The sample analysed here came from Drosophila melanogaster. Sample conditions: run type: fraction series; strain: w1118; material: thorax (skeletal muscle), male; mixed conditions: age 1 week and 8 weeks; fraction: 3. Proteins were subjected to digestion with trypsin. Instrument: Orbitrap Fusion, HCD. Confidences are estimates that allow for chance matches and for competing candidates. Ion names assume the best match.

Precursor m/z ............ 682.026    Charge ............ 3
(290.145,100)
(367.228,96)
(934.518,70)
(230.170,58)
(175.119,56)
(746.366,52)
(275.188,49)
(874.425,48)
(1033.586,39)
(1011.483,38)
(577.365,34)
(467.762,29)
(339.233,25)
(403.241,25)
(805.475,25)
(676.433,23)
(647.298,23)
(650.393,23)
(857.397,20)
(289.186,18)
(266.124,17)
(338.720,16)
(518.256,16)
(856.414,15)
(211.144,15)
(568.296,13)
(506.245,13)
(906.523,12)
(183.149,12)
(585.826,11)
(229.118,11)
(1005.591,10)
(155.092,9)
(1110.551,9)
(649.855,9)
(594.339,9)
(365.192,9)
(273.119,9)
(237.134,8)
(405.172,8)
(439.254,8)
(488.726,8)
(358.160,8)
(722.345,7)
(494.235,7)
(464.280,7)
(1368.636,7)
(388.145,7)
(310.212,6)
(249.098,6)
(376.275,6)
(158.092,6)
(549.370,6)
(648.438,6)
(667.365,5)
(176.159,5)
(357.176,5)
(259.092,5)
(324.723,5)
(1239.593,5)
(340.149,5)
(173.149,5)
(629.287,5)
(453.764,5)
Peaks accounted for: 158.09 [y1-NH3], 175.12 [y1], 183.15 [int. PL-CO], 211.14 [int. PL], 229.12 [int. VE], 230.17 [tag ion], 237.13 [int. VH], 259.09 [int. EE], 266.12 [int. HQ], 273.12 [y2-NH3], 289.19 [b3++], 290.15 [y2], 310.21 [int. PLV], 338.72 [b4++], 339.23 [a1], 340.15 [int. VEE-H2O], 357.18 [int. QVE], 358.16 [int. VEE], 365.19 [int. VHQ], 367.23 [b1], 388.15 [y3-NH3], 403.24 [b5++], 405.17 [y3], 439.25 [int. PLVE], 464.28 [b2], 467.76 [b6++], 494.24 [int. EVHQ], 506.25 [y8++], 518.26 [y4], 549.37 [a3], 568.30 [int. PLVEE], 577.37 [b3], 585.83 [b8++], 629.29 [y5-H2O], 647.30 [y5], 648.44 [a4], 649.86 [b9++], 667.37 [int. PLVEEV], 676.43 [b4], 746.37 [y6], 805.48 [b5], 856.41 [y7-H2O], 857.40 [y7-NH3], 874.43 [y7], 906.52 [a6], 934.52 [b6], 1005.59 [a7], 1011.48 [y8], 1033.59 [b7], 1110.55 [y9], 1239.59 [y10], 1368.64 [y11]
Suggested sequence: (tmt)-HPLVEEVHQVEIDDR
Match probability: 0.99
Modified residues: a TMT 6/10/11-plex tag on the N-terminus | Molecular formula: C86[13C]4H143N24[15N]O29 | Share of listed intensity explained: 89% | Bond coverage: 14 of 14 | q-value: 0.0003 | Order not shown by the fragments: none